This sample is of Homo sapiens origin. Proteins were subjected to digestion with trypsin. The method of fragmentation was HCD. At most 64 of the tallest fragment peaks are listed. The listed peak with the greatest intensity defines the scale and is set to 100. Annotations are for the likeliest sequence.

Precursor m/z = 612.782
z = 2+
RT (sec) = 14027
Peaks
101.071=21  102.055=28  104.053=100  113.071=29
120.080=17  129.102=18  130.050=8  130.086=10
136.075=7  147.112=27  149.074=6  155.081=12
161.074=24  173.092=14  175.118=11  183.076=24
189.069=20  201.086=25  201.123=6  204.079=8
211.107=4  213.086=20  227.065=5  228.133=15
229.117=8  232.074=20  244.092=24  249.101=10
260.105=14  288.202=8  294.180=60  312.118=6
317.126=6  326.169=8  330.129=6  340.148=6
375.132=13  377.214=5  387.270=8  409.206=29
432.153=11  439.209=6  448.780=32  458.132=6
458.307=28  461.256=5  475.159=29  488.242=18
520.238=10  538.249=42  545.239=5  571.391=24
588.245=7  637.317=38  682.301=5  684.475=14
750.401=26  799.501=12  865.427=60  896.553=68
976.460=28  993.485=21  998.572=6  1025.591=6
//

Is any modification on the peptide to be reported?
Yes, the peptide is modified: carbamylation on the N-terminus.

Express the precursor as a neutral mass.
Using (m/z − 1.00728) × 2, the mass is 1223.549 Da.

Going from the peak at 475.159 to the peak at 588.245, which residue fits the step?
The gap equals 113.086 and corresponds to leucine or isoleucine (L/I), which has a residue mass of 113.084.

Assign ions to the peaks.
- 147.112: y1 +K
- 294.180: y2 +F
- 409.206: y3 +D
- 538.249: y4 +E
- 637.317: y5 +V
- 750.401: y6 +L
- 865.427: y7 +D
- 993.485: y8 +Q
- 232.074: b2 +(carb)-GM
- 475.159: b4 +QD
- 588.245: b5 +L
- 129.102: y1-H2O
- 130.086: y1-NH3
- 520.238: y4-H2O
- 976.460: y8-NH3
- 488.242: y8-H2O(2+)
- 458.132: b4-NH3
- 204.079: a2
- 201.123: internal-DL-CO
- 229.117: internal-DL
- 244.092: internal-QD
- 260.105: internal-MQ
- 375.132: internal-MQD
- 101.071: Imm-Q
- 102.055: Imm-E
- 104.053: Imm-M
- 120.080: Imm-F

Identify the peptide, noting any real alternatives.
(carb)-GMQDLVEDFK
Chance of being right: 99%
Next best: none

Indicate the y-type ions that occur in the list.
y1, y2, y3, y4, y5, y6, y7 and y8.

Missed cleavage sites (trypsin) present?
Missed sites: 0.

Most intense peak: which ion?
m/z 104.053: Imm-M, the immonium ion of methionine.